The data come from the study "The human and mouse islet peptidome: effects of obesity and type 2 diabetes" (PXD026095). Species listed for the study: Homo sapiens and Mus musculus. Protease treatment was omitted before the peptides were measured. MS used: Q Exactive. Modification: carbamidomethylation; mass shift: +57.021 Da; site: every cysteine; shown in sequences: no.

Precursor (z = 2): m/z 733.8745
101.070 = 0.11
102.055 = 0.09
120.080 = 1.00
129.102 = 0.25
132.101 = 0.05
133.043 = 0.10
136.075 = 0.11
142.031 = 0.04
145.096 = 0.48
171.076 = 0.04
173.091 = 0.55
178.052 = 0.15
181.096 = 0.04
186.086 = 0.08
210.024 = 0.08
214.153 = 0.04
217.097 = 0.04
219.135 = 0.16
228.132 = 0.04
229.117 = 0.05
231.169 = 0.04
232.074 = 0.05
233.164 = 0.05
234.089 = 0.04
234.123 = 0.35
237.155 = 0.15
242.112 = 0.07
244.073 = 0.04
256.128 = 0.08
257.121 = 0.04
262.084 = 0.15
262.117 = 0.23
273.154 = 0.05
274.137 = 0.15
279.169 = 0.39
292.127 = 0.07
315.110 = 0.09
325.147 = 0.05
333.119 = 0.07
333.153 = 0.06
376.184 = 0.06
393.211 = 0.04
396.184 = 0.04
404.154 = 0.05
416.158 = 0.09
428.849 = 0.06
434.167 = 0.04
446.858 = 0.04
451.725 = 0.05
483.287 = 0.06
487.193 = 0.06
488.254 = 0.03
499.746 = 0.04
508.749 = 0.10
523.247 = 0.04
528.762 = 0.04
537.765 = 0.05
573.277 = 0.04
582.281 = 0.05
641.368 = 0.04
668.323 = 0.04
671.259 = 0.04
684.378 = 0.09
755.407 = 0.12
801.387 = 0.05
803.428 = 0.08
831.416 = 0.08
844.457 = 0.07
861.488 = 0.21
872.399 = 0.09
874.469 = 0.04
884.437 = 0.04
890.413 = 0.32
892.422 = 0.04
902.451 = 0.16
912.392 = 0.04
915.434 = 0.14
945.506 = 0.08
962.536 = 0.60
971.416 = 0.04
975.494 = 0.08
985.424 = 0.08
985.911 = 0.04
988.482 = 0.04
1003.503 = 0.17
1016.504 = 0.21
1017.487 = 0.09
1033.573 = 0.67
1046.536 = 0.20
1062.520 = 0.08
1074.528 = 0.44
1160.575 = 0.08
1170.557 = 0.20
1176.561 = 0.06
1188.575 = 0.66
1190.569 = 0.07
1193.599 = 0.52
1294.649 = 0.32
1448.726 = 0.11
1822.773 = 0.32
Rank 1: TATCATQRLANFL - very high
Calculated monoisotopic mass: 1465.7347 Da
Share of listed intensity explained: 66%
Cleavages seen: 9 of 12
Precursor neutral mass: 1465.734 Da
Residues whose order the peaks leave open: T1-A2, Q7-R8, L9-A10
Fragment matches:
- 101.070: Imm-Q
- 120.080: Imm-F
- 132.101: y1+
- 133.043: Imm-C(cam)
- 145.096: a2+
- 173.091: b2+
- 186.086: internal AN
- 232.074: internal CA
- 234.089: internal TC-CO
- 234.123: internal NF-CO
- 244.073: internal TC-H2O
- 256.128: b3-H2O+
- 262.084: internal TC
- 262.117: internal NF
- 274.137: b3+
- 279.169: y2+
- 315.110: internal ATC-H2O
- 333.119: internal ATC
- 333.153: internal ANF
- 376.184: y3-NH3+
- 393.211: y3+
- 416.158: b4-H2O+
- 434.167: b4+
- 487.193: b5-H2O+
- 528.762: b10-H2O++
- 537.765: b10++
- 668.323: b12++
- 844.457: y7-NH3+
- 861.488: y7+
- 872.399: b8-H2O+
- 890.413: b8+
- 945.506: y8-NH3+
- 962.536: y8+
- 1033.573: y9+
- 1046.536: a10+
- 1074.528: b10+
- 1160.575: a11+
- 1170.557: b11-H2O+
- 1188.575: b11+
- 1193.599: y10+
- 1294.649: y11+